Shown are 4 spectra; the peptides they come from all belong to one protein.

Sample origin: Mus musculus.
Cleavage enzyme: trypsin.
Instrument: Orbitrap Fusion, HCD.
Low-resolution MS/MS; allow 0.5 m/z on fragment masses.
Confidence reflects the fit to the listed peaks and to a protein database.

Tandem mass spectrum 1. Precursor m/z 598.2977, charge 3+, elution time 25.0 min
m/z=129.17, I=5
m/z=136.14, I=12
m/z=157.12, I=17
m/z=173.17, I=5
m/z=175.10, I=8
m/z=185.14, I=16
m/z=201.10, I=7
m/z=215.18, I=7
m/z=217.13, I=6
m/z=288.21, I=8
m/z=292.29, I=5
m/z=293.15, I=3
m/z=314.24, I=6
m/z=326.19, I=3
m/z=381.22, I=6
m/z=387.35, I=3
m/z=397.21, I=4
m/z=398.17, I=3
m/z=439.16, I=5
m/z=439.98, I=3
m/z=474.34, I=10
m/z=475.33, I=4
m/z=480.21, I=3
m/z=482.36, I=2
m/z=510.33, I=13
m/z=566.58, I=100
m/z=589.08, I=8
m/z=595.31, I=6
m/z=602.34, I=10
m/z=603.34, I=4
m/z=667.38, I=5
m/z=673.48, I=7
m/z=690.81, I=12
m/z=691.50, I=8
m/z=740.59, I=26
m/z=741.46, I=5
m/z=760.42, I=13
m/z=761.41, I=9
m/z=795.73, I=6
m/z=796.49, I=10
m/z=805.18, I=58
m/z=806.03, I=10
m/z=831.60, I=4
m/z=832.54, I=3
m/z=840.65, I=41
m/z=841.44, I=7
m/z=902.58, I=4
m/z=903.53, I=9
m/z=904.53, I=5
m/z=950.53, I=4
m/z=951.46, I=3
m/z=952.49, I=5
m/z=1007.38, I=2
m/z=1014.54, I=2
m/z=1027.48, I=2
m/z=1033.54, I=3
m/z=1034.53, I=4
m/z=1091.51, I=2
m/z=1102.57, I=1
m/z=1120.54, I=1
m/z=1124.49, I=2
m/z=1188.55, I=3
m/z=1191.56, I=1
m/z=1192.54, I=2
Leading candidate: LAEVGRDYESAQGEIR
Estimated probability: 99%
Assignments:
m/z=129.17, I=5 <none>
m/z=136.14, I=12 <Y immonium>
m/z=157.12, I=17 <a2 or y1-H2O>
m/z=173.17, I=5 <none>
m/z=175.10, I=8 <y1>
m/z=185.14, I=16 <b2>
m/z=201.10, I=7 <none>
m/z=215.18, I=7 <none>
m/z=217.13, I=6 <none>
m/z=288.21, I=8 <y2>
m/z=292.29, I=5 <none>
m/z=293.15, I=3 <none>
m/z=314.24, I=6 <b3>
m/z=326.19, I=3 <none>
m/z=381.22, I=6 <none>
m/z=387.35, I=3 <none>
m/z=397.21, I=4 <none>
m/z=398.17, I=3 <none>
m/z=439.16, I=5 <none>
m/z=439.98, I=3 <none>
m/z=474.34, I=10 <y4>
m/z=475.33, I=4 <y4 isotope>
m/z=480.21, I=3 <none>
m/z=482.36, I=2 <none>
m/z=510.33, I=13 <none>
m/z=566.58, I=100 <none>
m/z=589.08, I=8 <none>
m/z=595.31, I=6 <none>
m/z=602.34, I=10 <y5>
m/z=603.34, I=4 <y5 isotope>
m/z=667.38, I=5 <none>
m/z=673.48, I=7 <y6>
m/z=690.81, I=12 <y12 2+>
m/z=691.50, I=8 <none>
m/z=740.59, I=26 <y13 2+>
m/z=741.46, I=5 <none>
m/z=760.42, I=13 <y7>
m/z=761.41, I=9 <none>
m/z=795.73, I=6 <none>
m/z=796.49, I=10 <none>
m/z=805.18, I=58 <y14 2+>
m/z=806.03, I=10 <none>
m/z=831.60, I=4 <none>
m/z=832.54, I=3 <none>
m/z=840.65, I=41 <y15 2+>
m/z=841.44, I=7 <none>
m/z=902.58, I=4 <none>
m/z=903.53, I=9 <none>
m/z=904.53, I=5 <none>
m/z=950.53, I=4 <none>
m/z=951.46, I=3 <none>
m/z=952.49, I=5 <none>
m/z=1007.38, I=2 <none>
m/z=1014.54, I=2 <none>
m/z=1027.48, I=2 <none>
m/z=1033.54, I=3 <b9>
m/z=1034.53, I=4 <y9-H2O>
m/z=1091.51, I=2 <none>
m/z=1102.57, I=1 <b10-H2O>
m/z=1120.54, I=1 <b10>
m/z=1124.49, I=2 <none>
m/z=1188.55, I=3 <none>
m/z=1191.56, I=1 <b11>
m/z=1192.54, I=2 <none>

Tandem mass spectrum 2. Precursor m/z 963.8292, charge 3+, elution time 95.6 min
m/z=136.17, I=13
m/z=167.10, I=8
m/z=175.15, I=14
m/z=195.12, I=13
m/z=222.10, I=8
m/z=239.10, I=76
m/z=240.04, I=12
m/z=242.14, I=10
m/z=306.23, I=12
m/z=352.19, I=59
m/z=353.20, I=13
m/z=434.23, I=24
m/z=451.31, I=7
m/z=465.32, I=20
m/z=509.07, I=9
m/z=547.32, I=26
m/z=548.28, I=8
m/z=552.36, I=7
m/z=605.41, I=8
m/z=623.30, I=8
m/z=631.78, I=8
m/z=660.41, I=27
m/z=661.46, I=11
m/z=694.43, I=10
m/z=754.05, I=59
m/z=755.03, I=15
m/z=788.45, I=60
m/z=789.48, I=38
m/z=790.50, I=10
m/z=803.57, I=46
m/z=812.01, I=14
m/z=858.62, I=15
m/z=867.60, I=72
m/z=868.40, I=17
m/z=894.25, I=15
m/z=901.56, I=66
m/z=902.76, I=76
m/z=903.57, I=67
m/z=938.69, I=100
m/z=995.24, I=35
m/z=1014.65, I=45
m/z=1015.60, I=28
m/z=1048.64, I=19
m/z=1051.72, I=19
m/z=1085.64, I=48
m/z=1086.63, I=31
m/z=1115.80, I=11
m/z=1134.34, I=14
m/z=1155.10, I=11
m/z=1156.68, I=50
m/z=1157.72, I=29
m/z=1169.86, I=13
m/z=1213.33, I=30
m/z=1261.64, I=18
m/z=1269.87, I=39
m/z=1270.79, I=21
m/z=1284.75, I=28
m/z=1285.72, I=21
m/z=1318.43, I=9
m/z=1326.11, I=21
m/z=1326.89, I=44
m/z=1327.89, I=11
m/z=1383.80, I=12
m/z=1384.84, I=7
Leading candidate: THLLSAAQGHMDEDVQAALLQIIQMR
Estimated probability: 99%
Assignments:
m/z=136.17, I=13 <none>
m/z=167.10, I=8 <none>
m/z=175.15, I=14 <y1>
m/z=195.12, I=13 <none>
m/z=222.10, I=8 <b2-NH3>
m/z=239.10, I=76 <b2>
m/z=240.04, I=12 <none>
m/z=242.14, I=10 <none>
m/z=306.23, I=12 <y2>
m/z=352.19, I=59 <b3>
m/z=353.20, I=13 <b3 isotope>
m/z=434.23, I=24 <y3>
m/z=451.31, I=7 <y7 2+>
m/z=465.32, I=20 <b4>
m/z=509.07, I=9 <b10 2+>
m/z=547.32, I=26 <y4>
m/z=548.28, I=8 <y4 isotope>
m/z=552.36, I=7 <b5>
m/z=605.41, I=8 <b6-H2O>
m/z=623.30, I=8 <b6>
m/z=631.78, I=8 <b12 2+>
m/z=660.41, I=27 <y5>
m/z=661.46, I=11 <y5 isotope>
m/z=694.43, I=10 <b7>
m/z=754.05, I=59 <b14 2+>
m/z=755.03, I=15 <none>
m/z=788.45, I=60 <y6>
m/z=789.48, I=38 <y6 isotope>
m/z=790.50, I=10 <none>
m/z=803.57, I=46 <b15 2+>
m/z=812.01, I=14 <none>
m/z=858.62, I=15 <b16-H2O 2+>
m/z=867.60, I=72 <b16 2+>
m/z=868.40, I=17 <none>
m/z=894.25, I=15 <none>
m/z=901.56, I=66 <y7>
m/z=902.76, I=76 <b17 2+>
m/z=903.57, I=67 <none>
m/z=938.69, I=100 <b18 2+>
m/z=995.24, I=35 <b19 2+>
m/z=1014.65, I=45 <y8>
m/z=1015.60, I=28 <y8 isotope>
m/z=1048.64, I=19 <none>
m/z=1051.72, I=19 <b20 2+>
m/z=1085.64, I=48 <y9>
m/z=1086.63, I=31 <y9 isotope>
m/z=1115.80, I=11 <b21 2+>
m/z=1134.34, I=14 <y20 2+>
m/z=1155.10, I=11 <none>
m/z=1156.68, I=50 <y10>
m/z=1157.72, I=29 <y10 isotope>
m/z=1169.86, I=13 <y21 2+>
m/z=1213.33, I=30 <y22 2+>
m/z=1261.64, I=18 <none>
m/z=1269.87, I=39 <y23 2+>
m/z=1270.79, I=21 <none>
m/z=1284.75, I=28 <y11>
m/z=1285.72, I=21 <y11 isotope>
m/z=1318.43, I=9 <none>
m/z=1326.11, I=21 <y24 2+>
m/z=1326.89, I=44 <none>
m/z=1327.89, I=11 <none>
m/z=1383.80, I=12 <y12>
m/z=1384.84, I=7 <y12 isotope>

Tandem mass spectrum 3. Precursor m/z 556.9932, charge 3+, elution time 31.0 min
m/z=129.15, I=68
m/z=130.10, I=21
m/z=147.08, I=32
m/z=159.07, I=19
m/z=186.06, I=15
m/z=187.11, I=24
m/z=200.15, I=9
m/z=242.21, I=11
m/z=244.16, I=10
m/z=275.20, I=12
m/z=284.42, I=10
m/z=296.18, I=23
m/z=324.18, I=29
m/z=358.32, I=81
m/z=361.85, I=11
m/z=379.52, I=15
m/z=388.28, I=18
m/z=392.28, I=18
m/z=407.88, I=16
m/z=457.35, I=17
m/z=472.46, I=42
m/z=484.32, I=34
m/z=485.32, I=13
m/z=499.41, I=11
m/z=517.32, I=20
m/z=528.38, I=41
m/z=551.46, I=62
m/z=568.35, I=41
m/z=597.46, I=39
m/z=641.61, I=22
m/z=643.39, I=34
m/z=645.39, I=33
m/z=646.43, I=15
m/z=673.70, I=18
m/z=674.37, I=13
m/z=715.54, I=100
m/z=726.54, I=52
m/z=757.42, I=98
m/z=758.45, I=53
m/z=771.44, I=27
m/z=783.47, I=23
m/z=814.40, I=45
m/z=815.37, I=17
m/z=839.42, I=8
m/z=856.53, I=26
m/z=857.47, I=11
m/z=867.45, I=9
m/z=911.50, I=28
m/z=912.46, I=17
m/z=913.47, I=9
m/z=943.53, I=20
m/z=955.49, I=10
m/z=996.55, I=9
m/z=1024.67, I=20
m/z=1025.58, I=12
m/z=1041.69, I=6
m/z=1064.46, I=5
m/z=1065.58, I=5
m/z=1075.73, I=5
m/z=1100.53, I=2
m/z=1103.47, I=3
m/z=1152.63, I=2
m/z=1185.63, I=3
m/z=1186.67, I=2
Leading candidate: RVVELEGQLKELGAK
Estimated probability: 99%
Assignments:
m/z=129.15, I=68 <a1 or y1-H2O>
m/z=130.10, I=21 <none>
m/z=147.08, I=32 <y1>
m/z=159.07, I=19 <none>
m/z=186.06, I=15 <none>
m/z=187.11, I=24 <none>
m/z=200.15, I=9 <y2-H2O>
m/z=242.21, I=11 <none>
m/z=244.16, I=10 <none>
m/z=275.20, I=12 <y3>
m/z=284.42, I=10 <none>
m/z=296.18, I=23 <none>
m/z=324.18, I=29 <none>
m/z=358.32, I=81 <y10 3+>
m/z=361.85, I=11 <none>
m/z=379.52, I=15 <none>
m/z=388.28, I=18 <y4>
m/z=392.28, I=18 <b7 2+>
m/z=407.88, I=16 <none>
m/z=457.35, I=17 <none>
m/z=472.46, I=42 <y9 2+>
m/z=484.32, I=34 <b4>
m/z=485.32, I=13 <b4 isotope>
m/z=499.41, I=11 <none>
m/z=517.32, I=20 <y5>
m/z=528.38, I=41 <none>
m/z=551.46, I=62 <none>
m/z=568.35, I=41 <none>
m/z=597.46, I=39 <b5>
m/z=641.61, I=22 <b11 2+>
m/z=643.39, I=34 <none>
m/z=645.39, I=33 <y6>
m/z=646.43, I=15 <y6 isotope>
m/z=673.70, I=18 <none>
m/z=674.37, I=13 <none>
m/z=715.54, I=100 <none>
m/z=726.54, I=52 <b13 2+>
m/z=757.42, I=98 <y14 2+>
m/z=758.45, I=53 <none>
m/z=771.44, I=27 <none>
m/z=783.47, I=23 <b7>
m/z=814.40, I=45 <none>
m/z=815.37, I=17 <none>
m/z=839.42, I=8 <none>
m/z=856.53, I=26 <none>
m/z=857.47, I=11 <none>
m/z=867.45, I=9 <none>
m/z=911.50, I=28 <b8>
m/z=912.46, I=17 <b8 isotope>
m/z=913.47, I=9 <none>
m/z=943.53, I=20 <y9>
m/z=955.49, I=10 <none>
m/z=996.55, I=9 <none>
m/z=1024.67, I=20 <b9>
m/z=1025.58, I=12 <b9 isotope>
m/z=1041.69, I=6 <none>
m/z=1064.46, I=5 <none>
m/z=1065.58, I=5 <none>
m/z=1075.73, I=5 <none>
m/z=1100.53, I=2 <none>
m/z=1103.47, I=3 <none>
m/z=1152.63, I=2 <b10>
m/z=1185.63, I=3 <y11>
m/z=1186.67, I=2 <y11 isotope>

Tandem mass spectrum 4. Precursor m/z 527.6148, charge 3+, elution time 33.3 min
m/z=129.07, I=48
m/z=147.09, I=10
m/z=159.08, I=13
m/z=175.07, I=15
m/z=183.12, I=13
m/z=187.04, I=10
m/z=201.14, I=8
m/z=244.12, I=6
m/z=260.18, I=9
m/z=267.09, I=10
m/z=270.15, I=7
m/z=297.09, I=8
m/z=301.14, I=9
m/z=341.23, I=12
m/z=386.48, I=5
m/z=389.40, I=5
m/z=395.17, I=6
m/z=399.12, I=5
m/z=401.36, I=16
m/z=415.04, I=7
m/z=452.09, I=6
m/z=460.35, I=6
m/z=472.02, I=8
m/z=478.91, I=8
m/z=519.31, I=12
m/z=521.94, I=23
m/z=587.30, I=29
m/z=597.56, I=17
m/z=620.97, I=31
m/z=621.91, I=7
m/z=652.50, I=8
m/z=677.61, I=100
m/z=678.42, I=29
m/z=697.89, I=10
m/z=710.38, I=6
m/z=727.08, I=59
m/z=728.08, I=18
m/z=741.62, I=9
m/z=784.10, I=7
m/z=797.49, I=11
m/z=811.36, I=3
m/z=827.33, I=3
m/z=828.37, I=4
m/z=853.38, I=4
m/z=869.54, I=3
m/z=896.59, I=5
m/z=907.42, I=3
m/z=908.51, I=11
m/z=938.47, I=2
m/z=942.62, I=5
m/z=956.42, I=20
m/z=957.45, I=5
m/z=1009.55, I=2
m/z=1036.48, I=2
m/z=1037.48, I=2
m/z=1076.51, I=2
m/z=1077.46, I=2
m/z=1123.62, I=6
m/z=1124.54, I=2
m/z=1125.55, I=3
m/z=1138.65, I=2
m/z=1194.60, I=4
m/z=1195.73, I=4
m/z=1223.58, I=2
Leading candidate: QGQEEIVSLHAEIK
Estimated probability: 99%
Assignments:
m/z=129.07, I=48 <y1-H2O>
m/z=147.09, I=10 <y1>
m/z=159.08, I=13 <none>
m/z=175.07, I=15 <none>
m/z=183.12, I=13 <none>
m/z=187.04, I=10 <none>
m/z=201.14, I=8 <none>
m/z=244.12, I=6 <none>
m/z=260.18, I=9 <y2>
m/z=267.09, I=10 <none>
m/z=270.15, I=7 <none>
m/z=297.09, I=8 <b3-NH3>
m/z=301.14, I=9 <none>
m/z=341.23, I=12 <none>
m/z=386.48, I=5 <none>
m/z=389.40, I=5 <y3>
m/z=395.17, I=6 <none>
m/z=399.12, I=5 <y7 2+>
m/z=401.36, I=16 <none>
m/z=415.04, I=7 <none>
m/z=452.09, I=6 <none>
m/z=460.35, I=6 <y4>
m/z=472.02, I=8 <none>
m/z=478.91, I=8 <none>
m/z=519.31, I=12 <none>
m/z=521.94, I=23 <precursor-H2O 3+>
m/z=587.30, I=29 <none>
m/z=597.56, I=17 <none>
m/z=620.97, I=31 <none>
m/z=621.91, I=7 <none>
m/z=652.50, I=8 <b12-H2O 2+>
m/z=677.61, I=100 <none>
m/z=678.42, I=29 <none>
m/z=697.89, I=10 <none>
m/z=710.38, I=6 <y6>
m/z=727.08, I=59 <y13 2+>
m/z=728.08, I=18 <none>
m/z=741.62, I=9 <none>
m/z=784.10, I=7 <none>
m/z=797.49, I=11 <y7>
m/z=811.36, I=3 <none>
m/z=827.33, I=3 <none>
m/z=828.37, I=4 <none>
m/z=853.38, I=4 <b8-H2O>
m/z=869.54, I=3 <none>
m/z=896.59, I=5 <y8>
m/z=907.42, I=3 <none>
m/z=908.51, I=11 <none>
m/z=938.47, I=2 <none>
m/z=942.62, I=5 <none>
m/z=956.42, I=20 <none>
m/z=957.45, I=5 <none>
m/z=1009.55, I=2 <y9>
m/z=1036.48, I=2 <none>
m/z=1037.48, I=2 <none>
m/z=1076.51, I=2 <none>
m/z=1077.46, I=2 <none>
m/z=1123.62, I=6 <none>
m/z=1124.54, I=2 <none>
m/z=1125.55, I=3 <none>
m/z=1138.65, I=2 <y10>
m/z=1194.60, I=4 <none>
m/z=1195.73, I=4 <none>
m/z=1223.58, I=2 <none>

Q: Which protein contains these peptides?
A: Uveal autoantigen with coiled-coil domains and ankyrin repeats (Uaca, Q8CGB3).

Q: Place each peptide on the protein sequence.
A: RVVELEGQLKELGAK (613-627), LAEVGRDYESAQGEIR (655-670), QGQEEIVSLHAEIK (957-970), THLLSAAQGHMDEDVQAALLQIIQMR (1381-1406).

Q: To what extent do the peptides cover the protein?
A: Residue count: 71 covered of 1411 total (5%).